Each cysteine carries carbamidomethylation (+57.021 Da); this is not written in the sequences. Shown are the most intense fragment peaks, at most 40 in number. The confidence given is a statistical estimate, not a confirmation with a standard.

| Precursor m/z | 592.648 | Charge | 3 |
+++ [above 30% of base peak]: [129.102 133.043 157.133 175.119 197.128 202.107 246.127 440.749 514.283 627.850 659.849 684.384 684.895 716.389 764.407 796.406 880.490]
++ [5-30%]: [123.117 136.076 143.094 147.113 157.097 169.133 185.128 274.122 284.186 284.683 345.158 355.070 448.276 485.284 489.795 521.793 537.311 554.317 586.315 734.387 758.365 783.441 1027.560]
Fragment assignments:
175.119: y1
448.276: y8 2+
521.793: y9 2+
586.315: y10 2+
659.849: y11 2+
716.389: y12 2+
796.406: y13 2+
185.128: b2
345.158: b3
489.795: y9-CH4SO 2+
554.317: y10-CH4SO 2+
627.850: y11-CH4SO 2+
764.407: y13-CH4SO 2+
157.133: a2
133.043: imm(C(cam))
Peptide: ALCLFEM[Oxidation]PTGVPLRR
Posterior probability: 99%
Runners-up: none
PTMs: oxidation on M7 | Molecular formula: C78H130N22O21S2 | Monoisotopic mass: 1774.9222 Da | Matched intensity: 40% | Precursor neutral mass: 1774.922 Da

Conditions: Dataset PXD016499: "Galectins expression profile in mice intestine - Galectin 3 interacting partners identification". Species sampled: Mus musculus. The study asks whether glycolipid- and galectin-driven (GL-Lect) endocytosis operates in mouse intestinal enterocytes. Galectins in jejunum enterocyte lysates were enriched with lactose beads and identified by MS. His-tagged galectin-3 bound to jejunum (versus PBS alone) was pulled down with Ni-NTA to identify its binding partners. Sample conditions: strain: C57BL/6; material: jejunum enterocytes. Enzymatic digestion was performed using trypsin. The technique used to fragment the peptides was HCD.